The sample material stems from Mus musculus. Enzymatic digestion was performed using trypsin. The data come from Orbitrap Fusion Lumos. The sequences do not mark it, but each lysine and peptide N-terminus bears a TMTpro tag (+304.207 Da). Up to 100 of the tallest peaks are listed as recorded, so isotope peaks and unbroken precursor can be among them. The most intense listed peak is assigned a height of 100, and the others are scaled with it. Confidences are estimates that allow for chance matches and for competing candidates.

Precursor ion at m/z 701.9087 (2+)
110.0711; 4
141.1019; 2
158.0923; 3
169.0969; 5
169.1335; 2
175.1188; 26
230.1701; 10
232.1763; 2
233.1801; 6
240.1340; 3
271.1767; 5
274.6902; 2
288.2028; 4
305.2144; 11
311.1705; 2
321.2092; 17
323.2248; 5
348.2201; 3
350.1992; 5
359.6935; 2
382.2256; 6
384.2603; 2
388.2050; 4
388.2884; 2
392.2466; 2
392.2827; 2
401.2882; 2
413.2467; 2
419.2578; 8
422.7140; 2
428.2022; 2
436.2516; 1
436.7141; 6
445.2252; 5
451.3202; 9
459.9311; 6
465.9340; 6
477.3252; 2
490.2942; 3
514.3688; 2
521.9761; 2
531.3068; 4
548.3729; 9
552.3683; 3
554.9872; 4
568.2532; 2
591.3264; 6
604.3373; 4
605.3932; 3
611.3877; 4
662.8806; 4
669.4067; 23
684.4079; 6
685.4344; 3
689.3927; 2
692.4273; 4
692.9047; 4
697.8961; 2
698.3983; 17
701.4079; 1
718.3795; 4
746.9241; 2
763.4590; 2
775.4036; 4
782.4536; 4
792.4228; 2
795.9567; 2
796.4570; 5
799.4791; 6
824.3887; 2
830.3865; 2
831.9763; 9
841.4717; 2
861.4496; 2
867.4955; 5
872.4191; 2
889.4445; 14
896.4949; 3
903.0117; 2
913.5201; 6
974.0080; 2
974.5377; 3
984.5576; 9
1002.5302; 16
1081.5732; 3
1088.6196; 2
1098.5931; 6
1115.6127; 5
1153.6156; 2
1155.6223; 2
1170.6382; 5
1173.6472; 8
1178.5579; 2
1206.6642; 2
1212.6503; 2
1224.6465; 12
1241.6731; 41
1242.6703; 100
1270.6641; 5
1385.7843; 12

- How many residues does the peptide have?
  Residues: 10.

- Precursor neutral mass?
  From (m/z − 1.00728) × 2 we get 1401.803 Da.

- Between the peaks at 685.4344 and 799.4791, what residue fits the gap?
  Gap of 114.0447 observed, consistent with residue mass 114.0429 for asparagine (N).

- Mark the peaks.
  158.0923: y1-NH3+, 175.1188: y1+, 271.1767: y2-NH3+, 288.2028: y2+, 305.2144: tag ion, 384.2603: y3-NH3+, 401.2882: y3+, 419.2578: b1+, 490.2942: b2+, 514.3688: y4+, 604.3373: b3+, 611.3877: y5-NH3+, 685.4344: y6+, 692.9047: parent-H2O++, 718.3795: b4+, 775.4036: b5+, 782.4536: y7-NH3+, 799.4791: y7+, 861.4496: a6+, 872.4191: b6-NH3+, 889.4445: b6+, 896.4949: y8-NH3+, 913.5201: y8+, 974.5377: a7+, 984.5576: y9+, 1002.5302: b7+, 1098.5931: b8-NH3+, 1115.6127: b8+

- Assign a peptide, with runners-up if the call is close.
  NANNGNLLLR, confident, 99%